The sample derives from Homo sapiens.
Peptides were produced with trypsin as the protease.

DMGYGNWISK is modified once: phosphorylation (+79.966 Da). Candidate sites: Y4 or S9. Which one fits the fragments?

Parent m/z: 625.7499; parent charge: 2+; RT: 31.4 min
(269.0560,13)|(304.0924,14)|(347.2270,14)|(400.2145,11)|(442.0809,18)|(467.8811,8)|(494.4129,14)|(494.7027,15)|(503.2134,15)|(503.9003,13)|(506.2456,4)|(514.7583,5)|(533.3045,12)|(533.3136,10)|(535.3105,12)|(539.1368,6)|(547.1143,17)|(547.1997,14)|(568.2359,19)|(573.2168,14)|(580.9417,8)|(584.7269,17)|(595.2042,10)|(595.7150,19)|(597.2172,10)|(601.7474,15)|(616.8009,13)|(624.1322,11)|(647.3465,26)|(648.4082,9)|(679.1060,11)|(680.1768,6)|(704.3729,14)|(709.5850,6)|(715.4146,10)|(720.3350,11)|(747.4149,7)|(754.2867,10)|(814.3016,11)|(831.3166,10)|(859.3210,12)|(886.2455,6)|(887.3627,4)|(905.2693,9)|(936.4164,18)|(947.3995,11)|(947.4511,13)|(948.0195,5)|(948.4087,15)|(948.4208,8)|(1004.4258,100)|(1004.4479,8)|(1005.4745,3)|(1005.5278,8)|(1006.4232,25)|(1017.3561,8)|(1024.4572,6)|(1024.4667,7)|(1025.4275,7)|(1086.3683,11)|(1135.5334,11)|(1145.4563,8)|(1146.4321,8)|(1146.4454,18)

The ions y_3+ at 347.2270, y_5+ at 647.3465 and y_6+ at 704.3729 fit Y4 and not S9. It is on Y4, making the peptide DMGY[+79.9663]GNWISK.

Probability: 0.99
Fragment assignments: {"y_3+": 347.2270, "y_4+": 533.3045, "y_5+": 647.3465, "y_6+": 704.3729, "y_7+": 947.3995, "y_8+": 1004.4258, "y_9++": 568.2359, "b_3+": 304.0924, "b_8+": 1017.3561, "b_7-H2O+": 886.2455, "b_9-H2O+": 1086.3683}